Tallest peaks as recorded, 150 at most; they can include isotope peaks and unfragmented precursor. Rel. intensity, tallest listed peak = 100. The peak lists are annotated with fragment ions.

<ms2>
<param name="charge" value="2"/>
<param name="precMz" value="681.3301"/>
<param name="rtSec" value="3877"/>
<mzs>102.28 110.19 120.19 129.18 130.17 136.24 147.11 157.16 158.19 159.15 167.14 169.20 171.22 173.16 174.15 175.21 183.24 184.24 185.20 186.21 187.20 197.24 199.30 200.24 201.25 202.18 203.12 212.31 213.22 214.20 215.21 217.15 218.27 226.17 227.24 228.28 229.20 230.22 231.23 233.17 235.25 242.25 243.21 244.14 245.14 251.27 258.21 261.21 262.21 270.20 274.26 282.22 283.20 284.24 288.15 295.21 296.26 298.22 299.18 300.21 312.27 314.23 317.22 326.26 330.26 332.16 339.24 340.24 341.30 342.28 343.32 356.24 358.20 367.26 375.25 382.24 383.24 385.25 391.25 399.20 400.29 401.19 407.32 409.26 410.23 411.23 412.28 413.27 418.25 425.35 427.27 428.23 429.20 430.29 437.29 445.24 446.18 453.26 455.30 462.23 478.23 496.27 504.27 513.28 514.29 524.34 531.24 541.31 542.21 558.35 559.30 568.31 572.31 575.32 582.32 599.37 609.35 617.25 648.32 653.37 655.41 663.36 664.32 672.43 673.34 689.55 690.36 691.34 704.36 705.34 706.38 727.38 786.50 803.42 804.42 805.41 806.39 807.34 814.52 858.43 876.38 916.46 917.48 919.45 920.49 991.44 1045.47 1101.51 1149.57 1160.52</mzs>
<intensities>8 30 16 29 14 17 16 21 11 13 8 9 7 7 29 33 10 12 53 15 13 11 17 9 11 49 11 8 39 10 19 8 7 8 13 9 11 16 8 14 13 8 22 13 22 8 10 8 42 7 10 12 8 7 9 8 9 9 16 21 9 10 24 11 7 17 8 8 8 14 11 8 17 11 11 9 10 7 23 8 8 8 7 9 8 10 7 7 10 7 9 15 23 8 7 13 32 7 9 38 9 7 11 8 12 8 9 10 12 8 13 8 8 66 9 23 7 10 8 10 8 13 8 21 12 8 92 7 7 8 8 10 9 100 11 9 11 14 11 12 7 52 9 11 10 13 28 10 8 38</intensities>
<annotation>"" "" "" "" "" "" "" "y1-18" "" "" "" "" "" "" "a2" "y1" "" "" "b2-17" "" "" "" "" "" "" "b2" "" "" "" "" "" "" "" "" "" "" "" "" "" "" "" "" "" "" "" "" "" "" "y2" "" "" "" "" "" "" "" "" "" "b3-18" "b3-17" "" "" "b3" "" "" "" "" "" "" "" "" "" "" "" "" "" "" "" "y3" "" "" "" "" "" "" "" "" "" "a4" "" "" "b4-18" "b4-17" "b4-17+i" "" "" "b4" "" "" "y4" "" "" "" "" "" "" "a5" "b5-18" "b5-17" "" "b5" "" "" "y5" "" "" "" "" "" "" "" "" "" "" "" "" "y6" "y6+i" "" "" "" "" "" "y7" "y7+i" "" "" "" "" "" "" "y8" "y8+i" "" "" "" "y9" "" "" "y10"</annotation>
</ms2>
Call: NSDELLDLAESR, confident
Mods: none; Molecular formula: C55H92N16O24; Calculated monoisotopic mass: 1360.6470 Da; Mass error: -1.0 ppm; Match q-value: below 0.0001; Neutral mass: 1360.646 Da

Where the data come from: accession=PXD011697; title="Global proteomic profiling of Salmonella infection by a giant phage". The sample was sourced from Salmonella phage SPN3US. The sample: material: cells; medium: M9CA medium with glucose. Digest: trypsin. Acquisition was done on Orbitrap Fusion Lumos. Expect fragment mass errors of up to 0.5 m/z.